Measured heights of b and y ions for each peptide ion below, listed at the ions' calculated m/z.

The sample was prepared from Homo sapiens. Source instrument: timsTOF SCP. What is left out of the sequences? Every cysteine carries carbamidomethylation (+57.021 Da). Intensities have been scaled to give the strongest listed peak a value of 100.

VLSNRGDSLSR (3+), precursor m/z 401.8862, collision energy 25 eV
262.151 17 y2
452.733 33 y8++
462.267 3 y4
496.249 100 y9++
552.791 47 y10++
570.336 31 b5
577.294 7 y5
634.315 17 y6
742.384 23 b7
904.460 3 y8

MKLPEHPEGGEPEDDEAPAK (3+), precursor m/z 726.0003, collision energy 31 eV
260.143 55 b2
315.203 75 y3
373.227 35 b3
386.240 34 y4
481.742 44 b8++
486.219 44 y9++
510.253 49 b9++
515.282 21 y5
550.741 32 y10++
579.251 9 y11++
599.322 43 b5
603.285 49 b11++
630.309 33 y6
651.811 26 b12++
716.332 51 b13++
720.810 91 y14++
736.381 25 b6
745.336 25 y7
773.846 42 b14++
789.339 47 y15++
831.359 54 b15++
874.379 35 y8
895.881 37 b16++
902.387 89 y17++
931.399 36 b17++
958.929 100 y18++
971.432 37 y9
1022.977 28 y19++
1157.496 17 y11
1205.562 21 b11
1214.517 12 y12
1440.613 27 y14

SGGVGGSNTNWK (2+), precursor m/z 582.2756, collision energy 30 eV
447.235 24 y3
662.326 32 y5
749.358 63 y6
806.379 52 y7
863.401 100 y8
1019.490 27 y10
1076.512 46 y11

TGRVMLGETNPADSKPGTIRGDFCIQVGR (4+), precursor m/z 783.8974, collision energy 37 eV
530.266 55 b10++
545.286 62 b5
788.407 100 y14++
844.435 50 b8
945.482 61 b9
1051.499 14 y9
1059.525 46 b10

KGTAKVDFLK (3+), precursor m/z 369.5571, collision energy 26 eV
358.208 100 b4
375.231 52 y6++
407.265 38 y3
410.750 63 y7++
486.303 33 b5
522.292 71 y4
585.372 32 b6
621.361 47 y5
749.456 34 y6
820.493 72 y7
921.540 26 y8

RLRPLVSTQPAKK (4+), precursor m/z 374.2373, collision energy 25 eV
262.177 100 b4++
275.208 69 y2
318.719 77 b5++
336.706 92 y6++
346.245 42 y3
368.253 93 b6++
411.769 71 b7++
443.298 65 y4
462.293 52 b8++
486.298 80 y9++
526.322 85 b9++
571.356 73 y5
636.430 73 b5

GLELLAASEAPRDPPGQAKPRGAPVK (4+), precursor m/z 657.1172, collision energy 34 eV
246.181 19 y2
300.155 52 b3
343.234 37 y3
413.239 54 b4
414.271 8 y4
462.293 43 y9++
526.322 4 y10++
526.324 52 b5
597.361 39 b6
603.359 36 y12++
651.886 100 y13++
709.399 36 y14++
724.446 46 y7
923.578 33 y9
936.016 31 y18++
979.532 28 y19++
1015.051 44 y20++
1050.569 36 y21++

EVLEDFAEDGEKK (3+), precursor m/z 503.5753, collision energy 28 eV
461.272 90 y4
462.227 82 y8++
519.741 72 y9++
576.299 81 y5
584.262 85 y10++
640.804 100 y11++
705.341 52 y6
733.340 44 b6
776.378 63 y7
923.447 54 y8
1038.474 61 y9